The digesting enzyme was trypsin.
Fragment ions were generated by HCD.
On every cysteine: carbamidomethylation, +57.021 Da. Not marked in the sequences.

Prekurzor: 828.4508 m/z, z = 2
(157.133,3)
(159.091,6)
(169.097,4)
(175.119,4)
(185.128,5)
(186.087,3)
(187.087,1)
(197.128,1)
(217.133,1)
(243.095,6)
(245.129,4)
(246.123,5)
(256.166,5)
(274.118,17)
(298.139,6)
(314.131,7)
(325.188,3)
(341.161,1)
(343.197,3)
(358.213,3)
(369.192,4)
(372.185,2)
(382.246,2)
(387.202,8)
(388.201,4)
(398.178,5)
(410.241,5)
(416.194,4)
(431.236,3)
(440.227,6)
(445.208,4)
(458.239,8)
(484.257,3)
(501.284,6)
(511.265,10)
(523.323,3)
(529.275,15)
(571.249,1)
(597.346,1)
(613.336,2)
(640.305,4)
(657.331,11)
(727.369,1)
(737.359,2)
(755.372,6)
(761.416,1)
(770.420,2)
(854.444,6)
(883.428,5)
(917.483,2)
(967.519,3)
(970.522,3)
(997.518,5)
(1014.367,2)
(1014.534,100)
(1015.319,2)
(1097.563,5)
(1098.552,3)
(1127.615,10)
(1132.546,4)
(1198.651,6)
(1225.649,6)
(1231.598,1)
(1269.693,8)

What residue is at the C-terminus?
R (arginine).

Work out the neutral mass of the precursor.
Computed: 1654.887 Da. Method: (m/z − 1.00728) × 2.

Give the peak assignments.
175.119  y(1) +R
431.236  y(3) +QQ
657.331  y(5) +PE
770.420  y(6) +L
917.483  y(7) +F
1014.534  y(8) +P
1127.615  y(9) +I
1198.651  y(10) +A
1269.693  y(11) +A
274.118  b(2) +SW
387.202  b(3) +I
458.239  b(4) +A
529.275  b(5) +A
640.305  y(5)-NH3
369.192  b(3)-H2O
440.227  b(4)-H2O
511.265  b(5)-H2O
246.123  a(2)
501.284  a(5)
157.133  IA-CO internal
185.128  IA internal
217.133  PF-CO internal
245.129  PF internal
256.166  IAA internal
358.213  IPF internal
159.091  imm. W

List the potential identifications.
1) SWIAAIPFLPEQQR, firm